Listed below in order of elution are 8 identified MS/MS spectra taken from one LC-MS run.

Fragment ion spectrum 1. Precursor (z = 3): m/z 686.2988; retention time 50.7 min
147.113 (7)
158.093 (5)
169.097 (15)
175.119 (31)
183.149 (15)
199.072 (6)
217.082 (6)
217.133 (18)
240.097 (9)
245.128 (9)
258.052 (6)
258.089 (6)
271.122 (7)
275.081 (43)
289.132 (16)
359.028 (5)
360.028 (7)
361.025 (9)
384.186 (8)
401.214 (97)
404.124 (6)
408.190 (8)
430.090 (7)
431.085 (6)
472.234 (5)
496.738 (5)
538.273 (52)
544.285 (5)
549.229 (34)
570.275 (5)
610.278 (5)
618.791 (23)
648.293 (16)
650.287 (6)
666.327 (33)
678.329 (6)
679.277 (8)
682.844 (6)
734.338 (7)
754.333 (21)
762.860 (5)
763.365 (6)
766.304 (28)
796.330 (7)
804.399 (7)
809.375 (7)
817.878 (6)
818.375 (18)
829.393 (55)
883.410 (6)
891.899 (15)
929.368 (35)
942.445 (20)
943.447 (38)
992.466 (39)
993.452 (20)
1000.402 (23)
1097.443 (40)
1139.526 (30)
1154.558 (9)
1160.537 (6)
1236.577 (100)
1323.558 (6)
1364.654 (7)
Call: NC[Carbamidomethyl]EQC[Carbamidomethyl]KPFYYQHPER as its M+1 isotope
Match probability: 90%
Modifications: carbamidomethylation on C2 and carbamidomethylation on C5 | Monoisotopic mass: 2054.8727 Da | Protein's organism: Homo sapiens
Ions assigned:
- y1-NH3, 158.09
- y1, 175.12
- int(PF-CO), 217.13
- int(PF), 245.13
- b2-NH3, 258.05
- b2, 275.08
- int(C[Carbamidomethyl]K), 289.13
- y3-NH3, 384.19
- y3, 401.21
- b3, 404.12
- int(PFY), 408.19
- y7 2+, 496.74
- y4, 538.27
- y8 2+, 570.28
- y9-NH3 2+, 610.28
- y9 2+, 618.79
- y5, 666.33
- y10 2+, 682.84
- y11-NH3 2+, 754.33
- y11 2+, 762.86
- y11 2+ isotope, 763.37
- y12-H2O 2+, 817.88
- y12-NH3 2+, 818.38
- y6, 829.39
- y7, 992.47
- y8, 1139.53
- y9, 1236.58
- y10, 1364.65

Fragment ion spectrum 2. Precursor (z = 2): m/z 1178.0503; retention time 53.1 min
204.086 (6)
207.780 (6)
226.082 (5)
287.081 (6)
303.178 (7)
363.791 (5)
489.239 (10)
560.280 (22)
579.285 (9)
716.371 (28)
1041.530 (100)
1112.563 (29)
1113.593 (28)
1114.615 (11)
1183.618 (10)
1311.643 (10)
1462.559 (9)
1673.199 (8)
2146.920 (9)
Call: NQANAC[Carbamidomethyl]QQQQAAPVEGVAGEQR as its M+1 isotope
Match probability: 90%
Modifications: carbamidomethylation on C6 | Monoisotopic mass: 2353.0829 Da | Protein's organism: Homo sapiens
Ions assigned:
- b2-NH3, 226.08
- y2, 303.18
- y4, 489.24
- y5, 560.28
- y7, 716.37
- y10, 1041.53
- y11, 1112.56
- y12, 1183.62
- y13, 1311.64

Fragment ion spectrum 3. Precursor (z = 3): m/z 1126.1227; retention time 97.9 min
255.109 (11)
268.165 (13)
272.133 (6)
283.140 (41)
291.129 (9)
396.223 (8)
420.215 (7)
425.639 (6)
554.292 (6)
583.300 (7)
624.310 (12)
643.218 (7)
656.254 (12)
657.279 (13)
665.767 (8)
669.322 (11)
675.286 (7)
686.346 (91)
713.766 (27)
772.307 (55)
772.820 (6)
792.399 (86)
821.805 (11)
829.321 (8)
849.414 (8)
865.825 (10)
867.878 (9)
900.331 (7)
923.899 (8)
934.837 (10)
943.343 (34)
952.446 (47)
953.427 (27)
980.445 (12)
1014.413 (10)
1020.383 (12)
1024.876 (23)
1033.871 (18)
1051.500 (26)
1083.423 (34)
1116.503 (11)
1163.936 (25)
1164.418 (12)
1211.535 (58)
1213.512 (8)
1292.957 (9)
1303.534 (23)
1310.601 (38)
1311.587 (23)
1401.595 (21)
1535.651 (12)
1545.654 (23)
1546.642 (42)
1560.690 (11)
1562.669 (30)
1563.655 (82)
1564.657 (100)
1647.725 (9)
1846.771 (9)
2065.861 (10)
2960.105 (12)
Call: DRPC[Carbamidomethyl]QN[Deamidated]GGQC[Carbamidomethyl]HDSESSSYVC[Carbamidomethyl]VC[Carbamidomethyl]PAGFTGSR
Match probability: 98%
Modifications: carbamidomethylation on C4, deamidation on N6, carbamidomethylation on C10, carbamidomethylation on C20 and carbamidomethylation on C22 | Monoisotopic mass: 3375.3398 Da | Protein's organism: Homo sapiens
Ions assigned:
- b2-NH3, 255.11
- b2, 272.13
- y4, 420.22
- y6, 624.31
- b11 2+, 656.25
- b5, 657.28
- b12 2+, 713.77
- b6, 772.31
- y8, 792.40
- b14 2+, 821.81
- b7, 829.32
- y16 2+, 867.88
- b16-NH3 2+, 900.33
- y17-NH3 2+, 923.90
- b17-H2O 2+, 943.34
- y9, 952.45
- b9, 1014.41
- b18-H2O 2+, 1024.88
- b18 2+, 1033.87
- y10, 1051.50
- b19 2+, 1083.42
- y11, 1211.54
- y12, 1310.60
- y14, 1560.69
- y15, 1647.73
- y17-NH3, 1846.77
- y19, 2065.86

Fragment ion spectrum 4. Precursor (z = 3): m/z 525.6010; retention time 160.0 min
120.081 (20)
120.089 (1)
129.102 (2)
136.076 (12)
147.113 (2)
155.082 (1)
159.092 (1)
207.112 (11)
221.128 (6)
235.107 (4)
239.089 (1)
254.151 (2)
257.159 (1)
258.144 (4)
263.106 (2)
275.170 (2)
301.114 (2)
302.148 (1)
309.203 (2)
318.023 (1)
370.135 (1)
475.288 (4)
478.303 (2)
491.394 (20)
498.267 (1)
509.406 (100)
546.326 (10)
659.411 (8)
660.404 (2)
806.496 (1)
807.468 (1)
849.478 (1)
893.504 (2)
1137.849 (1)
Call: AYFN[Deamidated]GQSFIASIQK
Match probability: 85%
Next best: AYFNGQ[Deamidated]SFIASIQK (confidence 10%)
Modifications: deamidation on N4 | Monoisotopic mass: 1573.7777 Da | Protein's organism: Homo sapiens
Ions assigned (best match):
- imm(F), 120.08
- y1-H2O, 129.10
- imm(Y), 136.08
- y1, 147.11
- a2, 207.11
- b2, 235.11
- y2-H2O, 257.16
- y2-NH3, 258.14
- y2, 275.17
- int(N[Deamidated]GQ), 301.11
- y4, 475.29
- y5, 546.33
- y6, 659.41
- y8, 893.50

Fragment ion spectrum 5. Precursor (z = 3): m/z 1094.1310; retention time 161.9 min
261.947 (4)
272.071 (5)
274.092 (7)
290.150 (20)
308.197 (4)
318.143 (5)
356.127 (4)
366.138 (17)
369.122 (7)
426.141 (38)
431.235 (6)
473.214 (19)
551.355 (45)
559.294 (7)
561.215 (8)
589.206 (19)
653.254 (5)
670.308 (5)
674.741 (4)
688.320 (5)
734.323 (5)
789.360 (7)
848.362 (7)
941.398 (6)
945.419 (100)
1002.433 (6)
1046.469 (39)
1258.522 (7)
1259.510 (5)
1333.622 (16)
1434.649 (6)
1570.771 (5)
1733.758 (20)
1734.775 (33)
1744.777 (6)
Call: C[Carbamidomethyl]QPGYYGDGFQC[Carbamidomethyl]IPDSTSSLTPC[Carbamidomethyl]EQQQR as its M+1 isotope
Match probability: 90%
Modifications: carbamidomethylation on C1, carbamidomethylation on C12 and carbamidomethylation on C23 | Monoisotopic mass: 3278.3703 Da | Protein's organism: Homo sapiens
Ions assigned:
- b2-NH3, 272.07
- int(PGY), 318.14
- b3-NH3, 369.12
- b4-NH3, 426.14
- y3, 431.24
- y7 2+, 473.21
- y4, 559.29
- b5-NH3, 589.21
- int(PGYYGD), 653.25
- y6, 848.36
- y7, 945.42
- y8, 1046.47
- y11, 1333.62
- y12, 1434.65
- y15, 1733.76
- y15 isotope, 1734.78

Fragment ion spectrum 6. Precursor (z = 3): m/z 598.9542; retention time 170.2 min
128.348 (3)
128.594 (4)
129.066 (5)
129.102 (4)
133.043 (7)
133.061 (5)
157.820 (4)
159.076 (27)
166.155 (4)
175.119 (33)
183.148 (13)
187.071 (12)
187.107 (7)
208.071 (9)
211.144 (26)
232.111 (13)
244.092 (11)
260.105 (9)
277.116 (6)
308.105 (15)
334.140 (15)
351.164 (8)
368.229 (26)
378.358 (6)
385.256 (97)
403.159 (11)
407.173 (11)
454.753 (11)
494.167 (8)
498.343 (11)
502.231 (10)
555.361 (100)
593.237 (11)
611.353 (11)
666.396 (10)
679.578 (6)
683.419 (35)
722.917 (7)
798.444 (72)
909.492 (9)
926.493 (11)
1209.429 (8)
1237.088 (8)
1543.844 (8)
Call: DAFC[Carbamidomethyl]VFEQN[Deamidated]QGLPLR
Match probability: 98%
Modifications: carbamidomethylation on C4 and deamidation on N9 | Monoisotopic mass: 1793.8407 Da | Protein's organism: Homo sapiens
Ions assigned:
- imm(C(cam)), 133.04
- a2, 159.08
- y1, 175.12
- int(LP-CO), 183.15
- b2, 187.07
- int(LP), 211.14
- int(C[Carbamidomethyl]V-CO), 232.11
- int(QN[Deamidated]), 244.09
- int(C[Carbamidomethyl]V), 260.11
- int(FE), 277.12
- int(FC[Carbamidomethyl]), 308.11
- b3, 334.14
- y3-NH3, 368.23
- y3, 385.26
- int(FC[Carbamidomethyl]V), 407.17
- b4, 494.17
- y4, 498.34
- y5, 555.36
- b5, 593.24
- y6-NH3, 666.40
- y6, 683.42
- y7, 798.44

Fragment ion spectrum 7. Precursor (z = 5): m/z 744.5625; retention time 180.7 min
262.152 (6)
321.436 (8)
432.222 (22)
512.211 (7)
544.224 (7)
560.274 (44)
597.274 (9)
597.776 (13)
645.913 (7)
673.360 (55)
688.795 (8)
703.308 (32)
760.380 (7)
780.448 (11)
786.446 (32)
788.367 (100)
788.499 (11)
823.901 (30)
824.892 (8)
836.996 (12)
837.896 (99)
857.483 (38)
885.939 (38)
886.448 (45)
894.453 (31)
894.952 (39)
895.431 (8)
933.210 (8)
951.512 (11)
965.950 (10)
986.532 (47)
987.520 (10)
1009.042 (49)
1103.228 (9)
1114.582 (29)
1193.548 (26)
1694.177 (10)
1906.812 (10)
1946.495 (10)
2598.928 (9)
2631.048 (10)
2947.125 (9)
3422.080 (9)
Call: KAPDAGGC[Carbamidomethyl]LHADPDLGVLC[Carbamidomethyl]PTGC[Carbamidomethyl]QLQEALLQQER as its M+1 isotope
Match probability: 90%
Modifications: carbamidomethylation on C8, carbamidomethylation on C19 and carbamidomethylation on C23 | Monoisotopic mass: 3716.7709 Da | Protein's organism: Homo sapiens
Ions assigned:
- y3, 432.22
- y4, 560.27
- b12 2+, 597.27
- b12 2+ isotope, 597.78
- y5, 673.36
- b14 2+, 703.31
- y6, 786.45
- b16 2+, 788.37
- b17 2+, 837.90
- y7, 857.48
- y15 2+, 885.94
- y15 2+ isotope, 886.45
- b18 2+, 894.45
- b18 2+ isotope, 894.95
- y16 2+, 965.95
- y8, 986.53
- y9, 1114.58
- b12, 1193.55

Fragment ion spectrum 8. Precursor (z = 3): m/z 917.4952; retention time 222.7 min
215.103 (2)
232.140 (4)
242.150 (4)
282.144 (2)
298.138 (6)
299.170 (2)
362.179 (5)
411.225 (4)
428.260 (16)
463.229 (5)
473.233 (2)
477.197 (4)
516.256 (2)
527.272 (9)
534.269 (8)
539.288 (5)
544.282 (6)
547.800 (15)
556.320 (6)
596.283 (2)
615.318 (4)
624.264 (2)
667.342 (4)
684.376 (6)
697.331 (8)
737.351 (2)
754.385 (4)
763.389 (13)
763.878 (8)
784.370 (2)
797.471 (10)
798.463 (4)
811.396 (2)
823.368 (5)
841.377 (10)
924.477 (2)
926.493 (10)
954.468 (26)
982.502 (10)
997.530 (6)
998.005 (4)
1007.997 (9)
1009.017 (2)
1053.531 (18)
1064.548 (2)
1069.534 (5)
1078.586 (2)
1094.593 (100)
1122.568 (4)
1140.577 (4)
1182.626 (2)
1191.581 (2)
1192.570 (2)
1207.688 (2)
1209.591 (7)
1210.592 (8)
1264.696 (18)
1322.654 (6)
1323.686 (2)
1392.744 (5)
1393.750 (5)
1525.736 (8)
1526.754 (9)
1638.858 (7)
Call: QLHTAYSGLVSSLQGLPAELQQPVGR as its M+1 isotope
Match probability: 90%
Modifications: none | Monoisotopic mass: 2748.4559 Da | Protein's organism: Homo sapiens
Ions assigned:
- y2, 232.14
- b2, 242.15
- int(PAE), 298.14
- int(LQG), 299.17
- b3-NH3, 362.18
- int(LPAE), 411.23
- y4, 428.26
- b4-NH3, 463.23
- b10-NH3 2+, 527.27
- b5-NH3, 534.27
- y5-NH3, 539.29
- y10 2+, 547.80
- y5, 556.32
- y6-NH3, 667.34
- y6, 684.38
- b6-NH3, 697.33
- b15-NH3 2+, 763.39
- b7-NH3, 784.37
- y7, 797.47
- b8-NH3, 841.38
- y8, 926.49
- b9-NH3, 954.47
- y9, 997.53
- b10-NH3, 1053.53
- y10, 1094.59
- b11-NH3, 1140.58
- y11, 1207.69
- y12, 1264.70
- y13, 1392.74
- y13 isotope, 1393.75
- b16-NH3, 1638.86

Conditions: Sample source (organism): Homo sapiens. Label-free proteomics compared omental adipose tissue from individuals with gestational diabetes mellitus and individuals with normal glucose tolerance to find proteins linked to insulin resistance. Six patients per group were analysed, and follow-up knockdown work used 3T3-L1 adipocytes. Sample conditions: material: omental adipose tissue; method: label-free, Q Exactive. Digestion was done with trypsin. Fragmentation by HCD.